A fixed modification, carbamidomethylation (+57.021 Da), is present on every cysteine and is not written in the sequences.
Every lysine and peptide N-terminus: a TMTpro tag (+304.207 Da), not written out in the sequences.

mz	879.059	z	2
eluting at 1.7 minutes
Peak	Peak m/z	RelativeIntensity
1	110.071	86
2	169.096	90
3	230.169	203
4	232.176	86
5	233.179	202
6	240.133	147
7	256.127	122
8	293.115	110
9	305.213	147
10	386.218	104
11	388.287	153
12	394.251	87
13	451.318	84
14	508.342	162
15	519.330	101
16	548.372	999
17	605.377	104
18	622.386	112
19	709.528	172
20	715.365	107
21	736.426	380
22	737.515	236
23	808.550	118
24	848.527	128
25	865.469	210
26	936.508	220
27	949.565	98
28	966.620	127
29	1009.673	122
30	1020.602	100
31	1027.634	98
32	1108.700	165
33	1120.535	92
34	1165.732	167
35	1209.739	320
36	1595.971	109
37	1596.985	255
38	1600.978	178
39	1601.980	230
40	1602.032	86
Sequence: KATGAATPK (99%)
Modified residues: only the fixed ones; Chemical formula: C60[13C]21H140N14[15N]6O21; Matched intensity: 43%; Backbone bonds with an ion: 8 of 8; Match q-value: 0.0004; Protein: Histone H1.4 (H1-4, P10412); Residues: 140-148; Precursor neutral mass: 1756.103 Da
Matched peaks: 548.37 y2, 1209.74 b7, 737.52 b1, 709.53 a1, 1108.70 b6, 305.21 cleaved tag, 848.53 y6, 966.62 b4, 808.55 b2, 605.38 b7^2, 519.33 b5^2, 1020.60 y8, 949.57 y7, 451.32 y1

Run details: Sample: Homo sapiens. Sample details: run type: fraction series; material: spinal cord tissue; extract: high-pH reversed-phase peptide fraction; fraction: 28. Proteolysis: trypsin. Data were collected with HCD fragmentation on Orbitrap Astral.